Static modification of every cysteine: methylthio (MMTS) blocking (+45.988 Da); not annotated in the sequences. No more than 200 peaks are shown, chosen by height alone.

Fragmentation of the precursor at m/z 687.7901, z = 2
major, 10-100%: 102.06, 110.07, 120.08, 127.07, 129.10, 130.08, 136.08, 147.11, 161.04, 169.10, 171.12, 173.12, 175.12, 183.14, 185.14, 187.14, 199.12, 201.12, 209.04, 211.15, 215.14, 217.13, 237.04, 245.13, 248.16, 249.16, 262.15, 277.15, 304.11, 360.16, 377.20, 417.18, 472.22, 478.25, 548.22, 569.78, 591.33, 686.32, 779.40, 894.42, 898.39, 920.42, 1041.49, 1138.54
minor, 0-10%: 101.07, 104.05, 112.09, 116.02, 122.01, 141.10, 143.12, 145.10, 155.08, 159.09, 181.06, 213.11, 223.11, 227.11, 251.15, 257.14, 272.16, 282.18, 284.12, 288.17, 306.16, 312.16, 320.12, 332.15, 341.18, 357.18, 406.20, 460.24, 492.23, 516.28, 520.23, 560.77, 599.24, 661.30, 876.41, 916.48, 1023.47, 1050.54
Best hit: SCPFDGMITETK (0.99)
Mods: only the fixed ones; Molecular formula: C57H91N13O20S3; Theoretical neutral mass: 1373.5665 Da; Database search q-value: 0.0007; Peptide ends: one end was not made by the enzyme
Labelled peaks: 102.06 is E immonium, 104.05 is M immonium, 120.08 is F immonium, 129.10 is y1-18, 147.11 is y1, 187.14 is internal IT-28, 209.04 is a2, 215.14 is internal IT, 217.13 is internal PF-28, 237.04 is b2, 245.13 is internal PF, 248.16 is y2, 320.12 is internal FDG, 332.15 is internal TET, 360.16 is internal PFD, 377.20 is y3, 417.18 is internal PFDG, 460.24 is y4-18, 478.25 is y4, 548.22 is internal PFDGM, 560.77 is y10-18^2, 569.78 is y10^2, 591.33 is y5, 661.30 is internal PFDGMI, 779.40 is y7, 876.41 is y8-18, 894.42 is y8, 1023.47 is y9-18, 1041.49 is y9, 1138.54 is y10

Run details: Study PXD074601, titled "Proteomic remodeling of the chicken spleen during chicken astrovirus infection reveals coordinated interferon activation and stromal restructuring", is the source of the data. Sample species: Gallus gallus. Sample details: strain: specific-pathogen-free White Leghorn; material: spleen; time: 4 days post-infection. The digestion used trypsin. The instrument was Q Exactive.